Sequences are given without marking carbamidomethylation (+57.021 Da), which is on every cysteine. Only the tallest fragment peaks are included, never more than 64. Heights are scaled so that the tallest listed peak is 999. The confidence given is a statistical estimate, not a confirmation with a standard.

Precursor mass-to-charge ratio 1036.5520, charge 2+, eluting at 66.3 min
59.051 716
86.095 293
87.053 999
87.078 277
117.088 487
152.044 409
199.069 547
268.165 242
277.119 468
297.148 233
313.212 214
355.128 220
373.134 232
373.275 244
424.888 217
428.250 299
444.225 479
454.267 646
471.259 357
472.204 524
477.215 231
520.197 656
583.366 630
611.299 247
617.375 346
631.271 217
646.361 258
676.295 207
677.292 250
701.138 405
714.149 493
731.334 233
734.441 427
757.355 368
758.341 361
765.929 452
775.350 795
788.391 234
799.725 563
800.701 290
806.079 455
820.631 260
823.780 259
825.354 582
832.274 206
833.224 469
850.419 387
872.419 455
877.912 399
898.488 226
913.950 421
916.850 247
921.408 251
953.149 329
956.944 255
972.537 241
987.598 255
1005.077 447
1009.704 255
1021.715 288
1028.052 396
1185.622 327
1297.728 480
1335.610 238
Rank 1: FEENVGVPDLKEDQVLIK, probability 0.90
Chemical formula: C93H150N22O31
Theoretical neutral mass: 2071.0837 Da
Error: +2.8 ppm
Explained intensity: 35%
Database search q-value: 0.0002
Measured neutral mass: 2071.089 Da
Residues the ladder does not order: F1-E2, E3-N4, V5-G6, D9-V15, L16-K18
Peak annotations: immonium L/I at 86.095, immonium N at 87.053, b2 at 277.119, internal-EEN at 373.134, y3 at 373.275, internal-PDLK at 454.267, internal-EENV at 472.204, b4 at 520.197, y5-NH3 at 583.366, b6 at 676.295, b7-H2O at 757.355, b7-NH3 at 758.341, b7 at 775.350, b15^2 at 850.419, b8 at 872.419, y16^2 at 898.488, prec-NH3^2 at 1028.052, y11 at 1297.728

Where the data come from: Species of origin: Morus alba. Enzyme: trypsin. Instrument: 6550 iFunnel Q-TOF LC/MS, CID.